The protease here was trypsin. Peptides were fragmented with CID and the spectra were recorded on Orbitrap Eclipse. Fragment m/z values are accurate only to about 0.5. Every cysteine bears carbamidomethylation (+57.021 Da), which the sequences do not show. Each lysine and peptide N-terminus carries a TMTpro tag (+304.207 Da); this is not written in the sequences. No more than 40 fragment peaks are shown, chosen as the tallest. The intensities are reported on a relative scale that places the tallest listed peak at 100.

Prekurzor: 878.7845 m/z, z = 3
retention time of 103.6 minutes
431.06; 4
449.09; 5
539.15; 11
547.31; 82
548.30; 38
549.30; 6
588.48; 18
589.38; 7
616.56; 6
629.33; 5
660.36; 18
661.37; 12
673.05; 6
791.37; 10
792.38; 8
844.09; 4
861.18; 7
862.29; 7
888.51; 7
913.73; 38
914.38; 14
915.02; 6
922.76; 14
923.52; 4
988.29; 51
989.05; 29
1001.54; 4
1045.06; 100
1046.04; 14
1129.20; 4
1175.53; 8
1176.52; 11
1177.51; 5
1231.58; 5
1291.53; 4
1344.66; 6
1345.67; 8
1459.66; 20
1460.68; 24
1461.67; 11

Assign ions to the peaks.
547.31  y5
660.36  y6
791.37  y7
1175.53  y11
588.48  y11++
1045.06  y19++
888.51  b5
1001.54  b6
1231.58  b8
1344.66  b9
1459.66  b10
922.76  b14++
988.29  b15++
914.38  y17-H2O++
913.73  b14-H2O++
548.30  y5 iso1

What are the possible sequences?
QLENVLDDLDPESAMLPAGFR (almost certain)

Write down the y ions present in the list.
y5, y6, y7, y11 and y19.